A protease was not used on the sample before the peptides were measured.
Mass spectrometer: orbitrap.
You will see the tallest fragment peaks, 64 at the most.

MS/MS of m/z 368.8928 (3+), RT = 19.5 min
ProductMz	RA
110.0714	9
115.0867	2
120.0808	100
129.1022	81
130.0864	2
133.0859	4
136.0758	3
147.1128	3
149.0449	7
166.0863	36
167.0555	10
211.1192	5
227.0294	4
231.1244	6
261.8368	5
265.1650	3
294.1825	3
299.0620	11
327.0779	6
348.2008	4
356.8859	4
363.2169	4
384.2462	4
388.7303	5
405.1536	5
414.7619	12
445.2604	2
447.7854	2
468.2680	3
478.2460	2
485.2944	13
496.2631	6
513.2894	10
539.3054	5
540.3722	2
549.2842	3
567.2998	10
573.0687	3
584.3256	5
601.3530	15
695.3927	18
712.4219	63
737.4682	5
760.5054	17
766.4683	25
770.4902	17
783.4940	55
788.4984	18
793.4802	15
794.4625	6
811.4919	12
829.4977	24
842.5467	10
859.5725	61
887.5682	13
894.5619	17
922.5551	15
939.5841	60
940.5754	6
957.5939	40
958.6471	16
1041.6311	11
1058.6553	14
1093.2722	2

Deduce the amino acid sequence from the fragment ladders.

Neutral mass 1103.657 Da (precursor m/z 368.8928, 3+).

b ladder, read from the N-terminal end, beginning with a proton (1.007):
b ion 384.2462: +383.2389 = an unassigned stretch
b ion 513.2894: +129.0432 = E
b ion 584.3256: +71.0362 = A
b ion 712.4219: +128.0963 = K
b ion 811.4919: +99.0700 = V
b ion 939.5841: +128.0922 = K
Last b ion to MH+ minus water: 147.07 = F

So far the sequence reads <383.2389>EAKVKF, with masses in place of the unread parts.

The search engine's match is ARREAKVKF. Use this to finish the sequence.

The gap of 383.2389 is ARR, calculated 383.239.
Whole peptide: calculated 1103.656 Da, measured 1103.657.

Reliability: confident
Peaks accounted for: {"166.0863": "y1", "294.1825": "y2", "384.2462": "b3", "513.2894": "b4", "584.3256": "b5", "712.4219": "b6", "811.4919": "b7", "939.5841": "b8", "211.1192": "b2-NH3", "496.2631": "b4-NH3", "567.2998": "b5-NH3", "695.3927": "b6-NH3", "348.2008": "b6-NH3 2+", "793.4802": "b7-H2O", "794.4625": "b7-NH3", "922.5551": "b8-NH3", "485.2944": "a4", "783.4940": "a7", "363.2169": "precursor-NH3 3+", "120.0808": "imm(F)"}